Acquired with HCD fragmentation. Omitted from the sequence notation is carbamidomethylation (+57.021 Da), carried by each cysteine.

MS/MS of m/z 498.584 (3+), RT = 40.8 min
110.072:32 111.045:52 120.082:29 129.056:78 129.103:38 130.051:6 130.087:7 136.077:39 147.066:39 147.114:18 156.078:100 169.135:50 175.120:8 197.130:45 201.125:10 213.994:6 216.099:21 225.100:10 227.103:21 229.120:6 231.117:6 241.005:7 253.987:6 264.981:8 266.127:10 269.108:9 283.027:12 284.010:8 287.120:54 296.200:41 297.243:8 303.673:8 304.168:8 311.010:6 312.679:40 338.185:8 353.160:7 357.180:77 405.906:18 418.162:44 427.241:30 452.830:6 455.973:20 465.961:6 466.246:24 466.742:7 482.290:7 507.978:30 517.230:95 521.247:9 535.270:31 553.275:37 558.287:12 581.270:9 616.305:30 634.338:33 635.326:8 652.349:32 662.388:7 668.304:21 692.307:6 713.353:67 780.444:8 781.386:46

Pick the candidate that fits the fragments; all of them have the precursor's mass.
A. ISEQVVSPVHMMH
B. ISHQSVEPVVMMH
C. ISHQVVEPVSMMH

Final answer: B, ISHQSVEPVVMMH. b and y ions that find a matching peak: 4 for A, 13 for B and 6 for C.

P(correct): 0.99
Annotation: {"Imm-H": 110.072, "y1": 156.078, "PV-CO internal": 169.135, "PV internal": 197.130, "b2": 201.125, "QS internal": 216.099, "SH internal": 225.100, "EP internal": 227.103, "VE internal": 229.120, "VM internal": 231.117, "HQ internal": 266.127, "y2-H2O": 269.108, "y2": 287.120, "PVV internal": 296.200, "b3": 338.185, "SHQ internal": 353.160, "y6^2": 357.180, "y3": 418.162, "PVVM internal": 427.241, "b4": 466.246, "y4": 517.230, "b5-H2O": 535.270, "b5": 553.275, "y5": 616.305, "b6-H2O": 634.338, "b6-NH3": 635.326, "b6": 652.349, "y6": 713.353, "b7": 781.386}